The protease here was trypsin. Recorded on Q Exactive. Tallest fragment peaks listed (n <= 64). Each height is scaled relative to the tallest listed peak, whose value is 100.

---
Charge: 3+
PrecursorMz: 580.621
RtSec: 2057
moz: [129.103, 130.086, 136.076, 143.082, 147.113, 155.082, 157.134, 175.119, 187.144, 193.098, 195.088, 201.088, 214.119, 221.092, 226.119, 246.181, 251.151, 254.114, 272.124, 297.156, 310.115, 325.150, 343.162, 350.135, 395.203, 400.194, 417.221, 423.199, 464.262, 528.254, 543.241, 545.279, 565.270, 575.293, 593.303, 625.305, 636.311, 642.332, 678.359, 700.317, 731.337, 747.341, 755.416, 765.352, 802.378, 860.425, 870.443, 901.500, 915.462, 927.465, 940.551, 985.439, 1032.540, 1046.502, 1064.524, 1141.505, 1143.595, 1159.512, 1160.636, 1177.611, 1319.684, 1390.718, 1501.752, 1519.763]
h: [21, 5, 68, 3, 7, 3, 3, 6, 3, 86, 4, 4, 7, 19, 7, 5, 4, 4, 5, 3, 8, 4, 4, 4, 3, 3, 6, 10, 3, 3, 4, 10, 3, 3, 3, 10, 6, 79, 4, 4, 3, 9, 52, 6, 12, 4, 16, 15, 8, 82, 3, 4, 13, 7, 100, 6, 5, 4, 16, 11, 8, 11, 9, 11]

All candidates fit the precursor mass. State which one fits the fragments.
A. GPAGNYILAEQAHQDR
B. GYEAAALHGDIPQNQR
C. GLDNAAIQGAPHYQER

B

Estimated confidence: 99%
Fragment assignments: imm(Y) = 136.076; AA internal = 143.082; y1 = 175.119; a2 = 193.098; HG internal = 195.088; EA internal = 201.088; AAA internal = 214.119; b2 = 221.092; PQ internal = 226.119; LH internal = 251.151; EAA-H2O internal = 254.114; EAA internal = 272.124; HGD internal = 310.115; EAAA internal = 343.162; b3 = 350.135; y3-NH3 = 400.194; y3 = 417.221; LHGD internal = 423.199; y4-NH3 = 528.254; y4 = 545.279; y5-NH3 = 625.305; y5 = 642.332; y6 = 755.416; y7 = 870.443; y8 = 927.465; b10 = 985.439; y9 = 1064.524; y10 = 1177.611; y12 = 1319.684; y13 = 1390.718; y14-H2O = 1501.752; y14 = 1519.763
Probably co-isolated: KMDEVQALVK, 2+, precursor 580.82. Ions: y1 = 147.113; y2 = 246.181; b6 = 731.337; b7 = 802.378; y8 = 901.500; b8 = 915.462; y9 = 1032.540